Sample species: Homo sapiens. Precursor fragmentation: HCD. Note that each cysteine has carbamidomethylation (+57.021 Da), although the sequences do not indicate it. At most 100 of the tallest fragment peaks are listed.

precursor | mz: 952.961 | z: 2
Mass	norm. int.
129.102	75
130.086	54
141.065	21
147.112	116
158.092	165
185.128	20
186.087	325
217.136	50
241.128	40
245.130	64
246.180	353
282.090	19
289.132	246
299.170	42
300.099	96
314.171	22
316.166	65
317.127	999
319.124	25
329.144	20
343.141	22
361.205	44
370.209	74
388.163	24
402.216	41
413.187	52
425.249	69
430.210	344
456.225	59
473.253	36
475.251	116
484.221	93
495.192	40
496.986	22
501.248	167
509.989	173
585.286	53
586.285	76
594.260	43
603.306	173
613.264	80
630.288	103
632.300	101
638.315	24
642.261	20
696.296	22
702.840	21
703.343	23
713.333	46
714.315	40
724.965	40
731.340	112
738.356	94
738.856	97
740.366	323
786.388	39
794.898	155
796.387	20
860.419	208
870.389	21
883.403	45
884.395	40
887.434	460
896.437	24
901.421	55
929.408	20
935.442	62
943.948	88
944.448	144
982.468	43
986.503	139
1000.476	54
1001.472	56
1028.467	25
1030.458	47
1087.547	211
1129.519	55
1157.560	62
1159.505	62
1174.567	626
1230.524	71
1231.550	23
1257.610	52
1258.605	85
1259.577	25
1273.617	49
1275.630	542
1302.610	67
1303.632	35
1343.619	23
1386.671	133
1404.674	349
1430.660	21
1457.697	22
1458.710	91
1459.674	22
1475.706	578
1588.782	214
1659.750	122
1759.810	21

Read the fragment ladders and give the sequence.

Precursor m/z 952.961 at 2+ works out to 1903.907 Da neutral mass.

y ions, from the C-terminus, starting at water plus a proton (19.018):
y1 147.112: +128.094 = K
y2 246.180: +99.068 = V
y3 361.205: +115.025 = D
y4 475.251: +114.046 = N
y5 603.306: +128.055 = Q
y6 740.366: +137.060 = H
y7 887.434: +147.068 = F
y8 986.503: +99.069 = V
y9 1087.547: +101.044 = T
y11 1275.630: +188.083 = possibly S + T
y12 1404.674: +129.044 = E
y13 1475.706: +71.032 = A
y14 1588.782: +113.076 = L/I
MH+ exceeds the last y ion by 316.13, corresponding to possibly C(+57.02) + R

Start at 1.007 (a proton) and follow the b series from the N-terminus:
b2 186.087: +185.080 = possibly A + N, or G + Q
b3 317.127: +131.040 = M
b4 430.210: +113.083 = L/I
b5 501.248: +71.038 = A
b6 630.288: +129.040 = E
b7 731.340: +101.052 = T
b 1302.610: +571.270 = an unassigned stretch
b 1430.660: +128.050 = Q

Joining the ladders at b 731.340 and y 1087.547: 87.03 = S

So far the sequence reads <gap 185.080>MLAETSTVFHQNDVK, with masses in place of the unread parts. L stands for leucine or isoleucine, which have the same mass.

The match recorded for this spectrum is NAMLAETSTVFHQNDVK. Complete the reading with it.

185.080 Da is NA, whose residues add up to 185.080.
Whole peptide: calculated 1903.910 Da, measured 1903.907.

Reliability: 99%
Peaks accounted for:
m/z 317.127: b3
m/z 1475.706: y13
m/z 1275.630: y11
m/z 887.434: y7
m/z 246.180: y2
m/z 1404.674: y12
m/z 430.210: b4
m/z 186.087: b2
m/z 740.366: y6
m/z 289.132: a3
m/z 1588.782: y14
m/z 1087.547: y9
m/z 860.419: y15++
m/z 603.306: y5
m/z 501.248: b5
m/z 158.092: a2
m/z 794.898: y14++
m/z 944.448: prec-NH3++
m/z 986.503: y8
m/z 1386.671: y12-H2O
m/z 1659.750: b15
m/z 475.251: y4
m/z 147.112: y1
m/z 731.340: b7
m/z 630.288: b6
m/z 738.856: y13++ isotope
m/z 300.099: b3-NH3
m/z 738.356: y13++
m/z 484.221: b5-NH3
m/z 943.948: prec-H2O++
m/z 1258.605: y11-NH3
m/z 613.264: b6-NH3
m/z 586.285: y5-NH3
m/z 129.102: y1-H2O
m/z 1302.610: b12
m/z 316.166: internal AML
m/z 245.130: internal ML
m/z 1157.560: y10-NH3
m/z 1001.472: b10-H2O isotope
m/z 130.086: y1-NH3
m/z 1000.476: b10-H2O
m/z 413.187: b4-NH3
m/z 1257.610: y11-H2O
m/z 217.136: internal ML-CO
m/z 713.333: b7-H2O
m/z 361.205: y3
m/z 402.216: a4
m/z 495.192: internal HQND
m/z 714.315: b7-NH3
m/z 786.388: y14-NH3++
m/z 473.253: a5
m/z 638.315: y11++
m/z 703.343: a7
m/z 314.171: internal LAE
m/z 1457.697: y13-H2O
m/z 1430.660: b13
m/z 702.840: y12++
m/z 185.128: internal LA
m/z 329.144: internal NDV